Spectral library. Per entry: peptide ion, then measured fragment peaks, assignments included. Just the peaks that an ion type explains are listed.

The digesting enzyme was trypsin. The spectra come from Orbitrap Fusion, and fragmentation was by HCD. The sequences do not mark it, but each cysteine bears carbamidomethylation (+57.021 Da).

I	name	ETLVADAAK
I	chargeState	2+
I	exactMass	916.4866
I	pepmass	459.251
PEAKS
(687.404, 288) <y7>
(574.320, 659) <y6>
(475.252, 1000) <y5>
(425.240, 62) <b4-H2O>
(404.215, 200) <y4>
(357.177, 71) <int VADA>
(329.146, 89) <int ADAA>
(326.171, 140) <b3-H2O>
(289.187, 290) <y3>
(258.109, 186) <int ADA>
(231.098, 87) <b2>
(218.150, 244) <y2>
(213.087, 208) <b2-H2O>
(203.103, 140) <a2>
(201.123, 395) <y2-NH3>
(200.139, 105) <y2-H2O>
(147.113, 478) <y1>
(130.086, 291) <y1-NH3>
(129.102, 694) <y1-H2O>
(102.055, 120) <a1>
Confidence in the match: very high, 99%

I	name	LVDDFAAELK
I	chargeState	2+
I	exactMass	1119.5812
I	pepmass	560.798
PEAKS
(1007.503, 105) <y9>
(908.435, 574) <y8>
(793.408, 93) <y7>
(678.382, 120) <y6>
(661.316, 25) <b6>
(531.314, 81) <y5>
(460.276, 75) <y4>
(449.167, 45) <int DDFA>
(389.240, 56) <y3>
(378.130, 38) <int DDF>
(371.229, 43) <y3-H2O>
(328.187, 34) <b3>
(272.124, 20) <int AAE>
(260.197, 104) <y2>
(213.160, 239) <b2>
(201.087, 20) <int AE>
(185.165, 1000) <a2>
(147.113, 66) <y1>
(130.086, 29) <y1-NH3>
(129.102, 48) <y1-H2O>
(120.081, 104) <imm. F>
Confidence in the match: very high, 99%

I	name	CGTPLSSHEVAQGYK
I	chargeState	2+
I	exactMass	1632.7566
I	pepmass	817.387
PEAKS
(1315.661, 824) <y12>
(1105.527, 555) <y10>
(1018.491, 292) <y9>
(931.466, 275) <y8>
(808.872, 206) <parent-NH3^2+>
(808.378, 177) <parent-H2O^2+>
(794.400, 230) <y7>
(658.335, 619) <y12^2+>
(651.311, 232) <int PLSSHE>
(566.293, 308) <y5>
(367.197, 363) <y3>
(319.106, 1000) <b3>
(310.176, 223) <y2>
(218.059, 324) <b2>
(147.112, 984) <y1>
(136.075, 501) <imm. Y>
Confidence in the match: very high, 99%

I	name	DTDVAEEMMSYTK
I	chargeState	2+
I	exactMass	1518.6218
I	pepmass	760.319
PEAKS
(1089.458, 815) <y9>
(1018.421, 333) <y8>
(889.377, 219) <y7>
(629.295, 215) <y5>
(498.255, 317) <y4>
(431.176, 223) <b4>
(411.224, 211) <y3>
(332.108, 1000) <b3>
(314.098, 701) <b3-H2O>
(300.155, 158) <int VAE>
(286.139, 161) <int DVA>
(248.160, 198) <y2>
(217.081, 256) <b2>
(199.071, 507) <b2-H2O>
(189.086, 261) <a2>
(147.112, 415) <y1>
(136.075, 913) <imm. Y>
(130.086, 227) <y1-NH3>
(129.102, 471) <y1-H2O>
Confidence in the match: very high, 99%